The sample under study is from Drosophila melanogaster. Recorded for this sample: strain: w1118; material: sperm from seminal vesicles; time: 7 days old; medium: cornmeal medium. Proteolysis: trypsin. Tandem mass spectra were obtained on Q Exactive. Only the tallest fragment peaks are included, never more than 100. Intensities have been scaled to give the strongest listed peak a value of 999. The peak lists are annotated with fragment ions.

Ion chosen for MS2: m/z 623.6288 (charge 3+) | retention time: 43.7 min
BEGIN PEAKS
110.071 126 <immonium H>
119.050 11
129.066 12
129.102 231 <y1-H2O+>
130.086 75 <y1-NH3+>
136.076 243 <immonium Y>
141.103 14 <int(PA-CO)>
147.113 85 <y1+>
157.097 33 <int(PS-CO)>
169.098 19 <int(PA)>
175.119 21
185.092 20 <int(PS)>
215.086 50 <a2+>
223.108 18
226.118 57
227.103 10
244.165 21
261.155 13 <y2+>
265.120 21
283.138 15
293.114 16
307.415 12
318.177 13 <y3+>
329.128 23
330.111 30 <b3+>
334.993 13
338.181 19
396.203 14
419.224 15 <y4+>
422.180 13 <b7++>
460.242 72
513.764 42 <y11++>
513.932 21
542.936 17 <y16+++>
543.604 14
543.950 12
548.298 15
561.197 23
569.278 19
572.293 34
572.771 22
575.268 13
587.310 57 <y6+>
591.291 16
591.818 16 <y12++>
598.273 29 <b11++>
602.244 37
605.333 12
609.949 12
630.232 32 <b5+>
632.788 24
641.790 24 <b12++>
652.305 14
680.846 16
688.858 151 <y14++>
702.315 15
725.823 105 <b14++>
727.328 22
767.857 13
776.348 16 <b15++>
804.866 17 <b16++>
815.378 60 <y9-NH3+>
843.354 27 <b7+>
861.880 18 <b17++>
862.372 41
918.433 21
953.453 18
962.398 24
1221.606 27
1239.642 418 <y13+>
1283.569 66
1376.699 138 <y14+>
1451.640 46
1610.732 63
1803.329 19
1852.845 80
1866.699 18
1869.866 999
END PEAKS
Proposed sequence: C(pyrocam)VSYHGRPPSASPATGNK (0.70)
Measured neutral mass: 1867.865 Da